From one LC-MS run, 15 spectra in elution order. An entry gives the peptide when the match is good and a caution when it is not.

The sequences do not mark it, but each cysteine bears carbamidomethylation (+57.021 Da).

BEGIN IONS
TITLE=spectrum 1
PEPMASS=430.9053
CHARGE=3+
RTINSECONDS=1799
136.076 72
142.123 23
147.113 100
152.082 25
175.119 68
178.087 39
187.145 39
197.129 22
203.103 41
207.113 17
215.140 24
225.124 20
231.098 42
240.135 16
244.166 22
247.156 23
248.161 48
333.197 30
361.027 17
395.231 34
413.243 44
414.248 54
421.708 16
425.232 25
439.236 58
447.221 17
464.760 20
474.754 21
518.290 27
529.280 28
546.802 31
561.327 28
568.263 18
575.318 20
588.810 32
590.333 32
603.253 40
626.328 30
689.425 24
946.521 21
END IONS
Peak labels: 175.12 is y1, 414.25 is y4, 529.28 is y5, 626.33 is y6, 518.29 is y10++, 546.80 is y11++, 333.20 is b6++, 439.24 is b8++, 474.75 is b9++, 425.23 is precursor-NH3+++, 240.14 is int. APA
First choice: [Acetyl]-RGPVGRPDAPAR
Estimated confidence: strong
Alternative assignments: none in contention

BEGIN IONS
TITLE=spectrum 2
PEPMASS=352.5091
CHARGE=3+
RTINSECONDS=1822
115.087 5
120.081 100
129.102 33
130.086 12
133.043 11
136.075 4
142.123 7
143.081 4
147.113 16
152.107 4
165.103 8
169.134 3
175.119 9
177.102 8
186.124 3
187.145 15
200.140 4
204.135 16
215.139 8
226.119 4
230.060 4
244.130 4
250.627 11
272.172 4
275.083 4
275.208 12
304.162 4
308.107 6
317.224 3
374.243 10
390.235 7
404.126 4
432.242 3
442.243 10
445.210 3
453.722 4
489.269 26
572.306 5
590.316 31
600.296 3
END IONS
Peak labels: 147.11 is y1, 275.21 is y2, 390.24 is y3, 453.72 is y7++, 308.11 is b2, 129.10 is y1-H2O, 130.09 is y1-NH3, 445.21 is y7-NH3++, 404.13 is int. CNE, 120.08 is immonium F, 133.04 is immonium C(cam)
First choice: FCNELDKK via the M+2 peak
Estimated confidence: very strong
Alternative assignments: none in contention

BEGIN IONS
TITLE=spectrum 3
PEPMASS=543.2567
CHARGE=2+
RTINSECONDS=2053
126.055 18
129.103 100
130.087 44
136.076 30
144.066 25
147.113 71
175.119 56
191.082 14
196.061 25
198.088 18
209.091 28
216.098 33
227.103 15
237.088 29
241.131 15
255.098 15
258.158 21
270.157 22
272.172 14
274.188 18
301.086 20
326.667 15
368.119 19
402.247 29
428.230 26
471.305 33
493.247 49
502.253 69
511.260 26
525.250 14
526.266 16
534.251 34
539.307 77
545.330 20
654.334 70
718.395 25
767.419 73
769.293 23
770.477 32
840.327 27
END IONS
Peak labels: 147.11 is y1, 718.40 is y7, 428.23 is y8++, 368.12 is b3, 769.29 is b7, 840.33 is b8, 129.10 is y1-H2O, 130.09 is y1-NH3, 534.25 is precursor-H2O++
First choice: N[Deamidated]DHACLGAVK
Estimated confidence: strong
Alternative assignments: none in contention

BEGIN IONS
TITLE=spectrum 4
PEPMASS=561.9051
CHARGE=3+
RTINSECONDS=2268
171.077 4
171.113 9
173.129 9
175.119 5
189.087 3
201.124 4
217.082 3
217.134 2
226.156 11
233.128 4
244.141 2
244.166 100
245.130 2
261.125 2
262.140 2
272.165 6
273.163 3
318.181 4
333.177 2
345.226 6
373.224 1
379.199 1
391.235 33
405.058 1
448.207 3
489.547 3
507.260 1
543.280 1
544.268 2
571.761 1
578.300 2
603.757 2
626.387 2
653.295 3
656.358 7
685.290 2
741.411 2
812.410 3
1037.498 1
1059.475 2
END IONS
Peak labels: 507.26 is y4, 578.30 is y5, 812.41 is y7, 1059.48 is y9, 603.76 is y10++, 685.29 is y11++, 489.55 is y12+++, 217.08 is b2, 245.13 is y4-H2O++, 571.76 is y10-CH4SO++, 653.30 is y11-CH4SO++, 189.09 is a2
First choice: TDPYM[Oxidation]CSPHASCIK via the M+1 peak
Estimated confidence: strong
Alternative assignments: none in contention

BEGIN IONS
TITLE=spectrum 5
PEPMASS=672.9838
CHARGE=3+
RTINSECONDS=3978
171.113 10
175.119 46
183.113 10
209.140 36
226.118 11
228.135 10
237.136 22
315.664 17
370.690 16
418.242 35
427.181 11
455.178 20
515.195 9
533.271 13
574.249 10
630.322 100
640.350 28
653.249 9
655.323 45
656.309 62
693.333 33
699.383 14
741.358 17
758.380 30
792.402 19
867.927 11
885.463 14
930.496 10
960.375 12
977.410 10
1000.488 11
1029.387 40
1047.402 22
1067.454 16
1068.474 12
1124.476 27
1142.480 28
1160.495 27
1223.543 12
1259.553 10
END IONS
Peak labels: 175.12 is y1, 418.24 is y4, 533.27 is y5, 630.32 is y6, 315.66 is y6++, 758.38 is y7, 653.25 is b6, 960.38 is b9, 1047.40 is b10, 1160.50 is b11, 1259.55 is b12, 741.36 is y7-NH3, 370.69 is y7-H2O++, 792.40 is y15-NH3++, 1029.39 is b10-H2O, 515.20 is b10-H2O++, 1142.48 is b11-H2O, 209.14 is int. VH-CO, 226.12 is int. QP, 228.14 is int. VQ, 237.14 is int. VH
First choice: [Acetyl]-DGDSVHGSYSLVQPDGSVR
Estimated confidence: weak
Alternative assignments: none in contention

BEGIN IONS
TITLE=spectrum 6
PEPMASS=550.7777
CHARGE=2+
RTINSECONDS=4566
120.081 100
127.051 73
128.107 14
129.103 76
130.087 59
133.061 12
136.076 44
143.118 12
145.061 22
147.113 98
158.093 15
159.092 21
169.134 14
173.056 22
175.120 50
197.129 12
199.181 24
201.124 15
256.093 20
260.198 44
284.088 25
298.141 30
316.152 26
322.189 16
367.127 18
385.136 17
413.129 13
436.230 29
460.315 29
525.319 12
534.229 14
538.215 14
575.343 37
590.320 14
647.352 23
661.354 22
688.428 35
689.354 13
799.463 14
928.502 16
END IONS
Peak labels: 147.11 is y1, 260.20 is y2, 460.32 is y4, 575.34 is y5, 688.43 is y6, 928.50 is y8, 173.06 is b2, 284.09 is b3, 413.13 is b4, 129.10 is y1-H2O, 130.09 is y1-NH3, 799.46 is y7-H2O, 145.06 is a2, 256.09 is a3, 385.14 is a4, 298.14 is int. LDS-H2O, 316.15 is int. LDS
First choice: GDE[Dehydrated]ELDSLIK
Estimated confidence: weak
Alternative assignments: GDEE[Dehydrated]LDSLIK - weak
The doubt is over which residue is modified.

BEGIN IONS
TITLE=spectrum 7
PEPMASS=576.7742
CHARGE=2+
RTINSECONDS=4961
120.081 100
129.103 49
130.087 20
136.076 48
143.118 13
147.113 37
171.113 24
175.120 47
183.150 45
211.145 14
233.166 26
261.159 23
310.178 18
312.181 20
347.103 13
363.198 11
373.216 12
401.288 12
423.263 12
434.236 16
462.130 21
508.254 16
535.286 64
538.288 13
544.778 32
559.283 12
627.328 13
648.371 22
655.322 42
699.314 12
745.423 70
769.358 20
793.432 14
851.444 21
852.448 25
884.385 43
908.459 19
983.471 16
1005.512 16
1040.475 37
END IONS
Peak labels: none
First choice: unassigned

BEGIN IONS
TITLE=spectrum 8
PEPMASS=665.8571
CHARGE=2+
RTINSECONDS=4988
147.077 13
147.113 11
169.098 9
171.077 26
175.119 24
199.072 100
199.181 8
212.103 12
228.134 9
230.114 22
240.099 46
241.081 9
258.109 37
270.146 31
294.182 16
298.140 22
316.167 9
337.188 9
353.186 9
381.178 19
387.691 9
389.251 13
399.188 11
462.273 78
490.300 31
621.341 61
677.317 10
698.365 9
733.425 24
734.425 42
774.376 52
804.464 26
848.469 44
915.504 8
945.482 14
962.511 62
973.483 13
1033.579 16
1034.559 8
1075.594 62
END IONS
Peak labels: 147.11 is y1, 294.18 is y2, 462.27 is y4, 733.43 is y7, 804.46 is y8, 1033.58 is y10, 199.07 is b2, 298.14 is b3, 399.19 is b4, 915.50 is y9-NH3, 381.18 is b4-H2O, 171.08 is a2, 270.15 is a3, 212.10 is int. AGT-H2O, 230.11 is int. AGT, 316.17 is int. PAF
First choice: [Delta:H(2)C(2)]-DGVTQAGTLPAFK
Estimated confidence: strong
Alternative assignments: none in contention

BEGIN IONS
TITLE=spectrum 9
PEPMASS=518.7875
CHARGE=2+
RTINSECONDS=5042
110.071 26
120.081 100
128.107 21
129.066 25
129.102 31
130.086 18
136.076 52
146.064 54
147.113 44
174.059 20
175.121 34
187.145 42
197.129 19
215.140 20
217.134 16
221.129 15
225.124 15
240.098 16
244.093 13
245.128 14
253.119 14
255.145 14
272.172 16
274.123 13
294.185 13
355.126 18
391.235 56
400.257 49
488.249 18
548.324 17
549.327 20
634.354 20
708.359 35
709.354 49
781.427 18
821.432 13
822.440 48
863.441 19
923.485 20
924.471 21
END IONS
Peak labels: 175.12 is y1, 272.17 is y2, 548.32 is y4, 708.36 is y5, 821.43 is y6, 215.14 is b2, 488.25 is b4, 255.15 is y2-NH3, 197.13 is b2-H2O, 187.15 is a2, 136.08 is immonium Y, 549.33 is y4 isotope, 822.44 is y6 isotope
First choice: LTLCLYPR via the M+1 peak
Estimated confidence: strong
Alternative assignments: none in contention

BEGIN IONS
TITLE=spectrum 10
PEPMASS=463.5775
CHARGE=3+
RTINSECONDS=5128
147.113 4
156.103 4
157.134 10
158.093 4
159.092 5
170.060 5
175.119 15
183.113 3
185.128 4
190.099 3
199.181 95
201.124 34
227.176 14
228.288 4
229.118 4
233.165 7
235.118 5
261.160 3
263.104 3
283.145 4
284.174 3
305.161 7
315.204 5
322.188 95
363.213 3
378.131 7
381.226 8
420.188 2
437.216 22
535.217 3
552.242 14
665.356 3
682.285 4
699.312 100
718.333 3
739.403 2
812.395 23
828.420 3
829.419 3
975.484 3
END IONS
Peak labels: 147.11 is y1, 284.17 is y2, 381.23 is y3, 665.36 is y5, 828.42 is y6, 975.48 is y7, 229.12 is b2, 363.21 is y3-H2O, 201.12 is a2, 829.42 is y6 isotope
First choice: DIALFYFHPHK via the M+1 peak
Estimated confidence: strong
Alternative assignments: none in contention

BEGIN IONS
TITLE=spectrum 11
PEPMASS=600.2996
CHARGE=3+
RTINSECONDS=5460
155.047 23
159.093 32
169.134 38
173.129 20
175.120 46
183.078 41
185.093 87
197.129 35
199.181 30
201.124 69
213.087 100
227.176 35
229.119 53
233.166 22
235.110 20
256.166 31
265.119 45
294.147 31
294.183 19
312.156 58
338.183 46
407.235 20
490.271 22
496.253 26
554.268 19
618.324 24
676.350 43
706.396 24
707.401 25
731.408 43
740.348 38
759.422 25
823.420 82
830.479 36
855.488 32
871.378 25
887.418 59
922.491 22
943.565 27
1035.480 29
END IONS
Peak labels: 1035.48 is y9, 265.12 is a2
First choice: YEDILKGEYTFGFSK via the M+2 peak
Estimated confidence: weak
Alternative assignments: none in contention

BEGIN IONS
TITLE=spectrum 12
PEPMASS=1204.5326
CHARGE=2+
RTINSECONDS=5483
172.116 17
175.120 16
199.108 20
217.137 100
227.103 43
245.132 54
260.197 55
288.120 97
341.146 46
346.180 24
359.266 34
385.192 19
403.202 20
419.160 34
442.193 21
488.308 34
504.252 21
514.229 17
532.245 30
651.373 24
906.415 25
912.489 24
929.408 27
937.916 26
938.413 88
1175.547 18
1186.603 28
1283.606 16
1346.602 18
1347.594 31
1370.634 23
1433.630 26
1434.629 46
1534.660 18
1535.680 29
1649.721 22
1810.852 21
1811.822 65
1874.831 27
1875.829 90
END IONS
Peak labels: 260.20 is y2, 359.27 is y3, 488.31 is y4, 651.37 is y5, 912.49 is y7, 1346.60 is y11, 1433.63 is y12, 1874.83 is y16, 937.92 is y16++, 245.13 is b2, 346.18 is b3, 403.20 is b4, 532.25 is b5, 385.19 is b4-H2O, 217.14 is a2, 504.25 is a5, 199.11 is int. EP-CO, 227.10 is int. EP, 288.12 is int. TGE, 341.15 is int. PEN, 442.19 is int. PENT, 938.41 is y16++ isotope, 1347.59 is y11 isotope, 1434.63 is y12 isotope, 1875.83 is y16 isotope
First choice: MITGEPENTSGDM[Oxidation]DNFYEVLK via the M+2 peak
Estimated confidence: strong
Alternative assignments: MITGEPEN[Deamidated]TSGDM[Oxidation]DNFYEVLK via the M+1 peak - very weak
A deamidated peptide is hard to tell from a heavier isotope of the unmodified one.

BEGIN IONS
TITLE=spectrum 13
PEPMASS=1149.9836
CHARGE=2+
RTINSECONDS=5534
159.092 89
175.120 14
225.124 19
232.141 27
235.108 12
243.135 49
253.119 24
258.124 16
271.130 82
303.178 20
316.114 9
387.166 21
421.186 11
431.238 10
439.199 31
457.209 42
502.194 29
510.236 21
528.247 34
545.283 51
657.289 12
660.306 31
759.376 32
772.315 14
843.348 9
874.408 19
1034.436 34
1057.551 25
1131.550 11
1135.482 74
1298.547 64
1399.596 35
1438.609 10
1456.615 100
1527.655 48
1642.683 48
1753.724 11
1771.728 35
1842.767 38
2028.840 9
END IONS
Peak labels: 175.12 is y1, 232.14 is y2, 303.18 is y3, 431.24 is y4, 545.28 is y5, 660.31 is y6, 759.38 is y7, 874.41 is y8, 1034.44 is y9, 1135.48 is y10, 1298.55 is y11, 1399.60 is y12, 1456.62 is y13, 1527.66 is y14, 1642.68 is y15, 1771.73 is y16, 1842.77 is y17, 2028.84 is y18, 271.13 is b2, 457.21 is b3, 528.25 is b4, 657.29 is b5, 772.32 is b6, 843.35 is b7, 1438.61 is y13-H2O, 1753.72 is y16-H2O, 253.12 is b2-H2O, 439.20 is b3-H2O, 510.24 is b4-H2O, 243.14 is a2, 258.12 is int. WA, 316.11 is int. AED, 387.17 is int. WAE, 502.19 is int. WAED, 159.09 is immonium W
First choice: [Acetyl]-EVWAEDAGTYTCDVDNQAGR
Estimated confidence: moderate
Alternative assignments: none in contention

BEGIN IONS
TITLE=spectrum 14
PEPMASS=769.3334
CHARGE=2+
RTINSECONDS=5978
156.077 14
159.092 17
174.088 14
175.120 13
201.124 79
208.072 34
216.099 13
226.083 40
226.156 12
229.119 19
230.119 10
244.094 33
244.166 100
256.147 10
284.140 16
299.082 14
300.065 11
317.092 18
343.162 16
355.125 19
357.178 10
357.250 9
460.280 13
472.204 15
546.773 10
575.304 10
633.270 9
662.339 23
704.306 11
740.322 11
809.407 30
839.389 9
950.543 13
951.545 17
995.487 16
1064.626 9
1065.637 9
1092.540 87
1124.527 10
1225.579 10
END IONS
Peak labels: 460.28 is y4, 575.30 is y5, 662.34 is y6, 809.41 is y7, 995.49 is y8, 1092.54 is y9, 546.77 is y9++, 317.09 is b2, 299.08 is b2-H2O, 300.07 is b2-NH3, 633.27 is int. PWFSD, 704.31 is int. PWFSDA, 159.09 is immonium W
First choice: [Acetyl]-NCEPWFSDALEK
Estimated confidence: strong
Alternative assignments: none in contention

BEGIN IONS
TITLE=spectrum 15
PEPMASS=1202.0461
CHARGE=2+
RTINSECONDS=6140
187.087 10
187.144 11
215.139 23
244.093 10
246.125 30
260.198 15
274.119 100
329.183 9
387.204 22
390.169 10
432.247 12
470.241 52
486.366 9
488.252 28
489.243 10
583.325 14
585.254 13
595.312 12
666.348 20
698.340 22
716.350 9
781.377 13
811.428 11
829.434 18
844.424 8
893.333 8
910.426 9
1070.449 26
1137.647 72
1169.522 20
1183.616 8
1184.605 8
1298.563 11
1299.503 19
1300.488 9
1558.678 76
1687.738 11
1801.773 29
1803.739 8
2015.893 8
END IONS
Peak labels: 260.20 is y2, 432.25 is y4, 595.31 is y5, 666.35 is y6, 781.38 is y7, 910.43 is y8, 1070.45 is y9, 1169.52 is y10, 1298.56 is y11, 1558.68 is y13, 1801.77 is y15, 2015.89 is y17, 274.12 is b2, 387.20 is b3, 488.25 is b4, 844.42 is b7, 470.24 is b4-H2O, 583.33 is b5-H2O, 246.13 is a2, 187.14 is int. IT-CO, 215.14 is int. IT, 244.09 is int. NE, 329.18 is int. TIN, 390.17 is int. EPY
First choice: SWITINEPYEVCEDAYGDIK via the M+1 peak
Estimated confidence: very strong
Alternative assignments: none in contention

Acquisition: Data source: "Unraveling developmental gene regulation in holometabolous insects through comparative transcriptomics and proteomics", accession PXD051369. The sample comes from Bombyx mori. Sample conditions: material: whole animal; time: pupa, day 3 post-pupation; stage: pupa. Cleavage enzyme: trypsin. Setup: Orbitrap Exploris 480, HCD.